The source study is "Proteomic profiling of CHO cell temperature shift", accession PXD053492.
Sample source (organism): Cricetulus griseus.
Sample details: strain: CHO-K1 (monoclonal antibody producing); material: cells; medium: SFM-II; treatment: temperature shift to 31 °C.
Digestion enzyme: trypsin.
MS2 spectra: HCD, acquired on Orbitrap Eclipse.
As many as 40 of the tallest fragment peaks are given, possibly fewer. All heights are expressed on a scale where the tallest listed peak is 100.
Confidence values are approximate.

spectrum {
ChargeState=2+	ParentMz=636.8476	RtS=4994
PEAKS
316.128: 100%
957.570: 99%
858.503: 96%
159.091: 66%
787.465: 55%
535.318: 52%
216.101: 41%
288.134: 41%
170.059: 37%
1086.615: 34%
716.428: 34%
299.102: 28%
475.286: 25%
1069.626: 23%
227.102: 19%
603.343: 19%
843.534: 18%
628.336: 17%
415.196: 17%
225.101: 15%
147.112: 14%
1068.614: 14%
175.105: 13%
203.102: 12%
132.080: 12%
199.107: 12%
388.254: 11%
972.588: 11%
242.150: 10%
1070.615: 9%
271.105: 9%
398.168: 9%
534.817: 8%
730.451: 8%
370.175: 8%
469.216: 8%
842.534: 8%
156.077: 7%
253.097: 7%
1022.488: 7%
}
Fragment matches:
m/z 147.112: y1 +K
m/z 388.254: y3 +QL
m/z 475.286: y4 +S
m/z 603.343: y5 +Q
m/z 716.428: y6 +L
m/z 787.465: y7 +A
m/z 858.503: y8 +A
m/z 957.570: y9 +V
m/z 1086.615: y10 +E
m/z 316.128: b2 +WE
m/z 415.196: b3 +V
m/z 288.134: a2
m/z 628.336: parent-NH3^2
m/z 242.150: int LQ
m/z 159.091: imm(W)
Top candidate: WEVAALQSQLK, 99%
Modified residues: none | Elemental formula: C58H93N15O17 | Calculated monoisotopic mass: 1271.6874 Da | Share of listed intensity explained: 62% | From protein: Cytochrome b-c1 complex subunit 2, mitochondrial (LOC100750822, G3IGA2) | Taxon: Cricetulus griseus | Observed mass: 1271.681 Da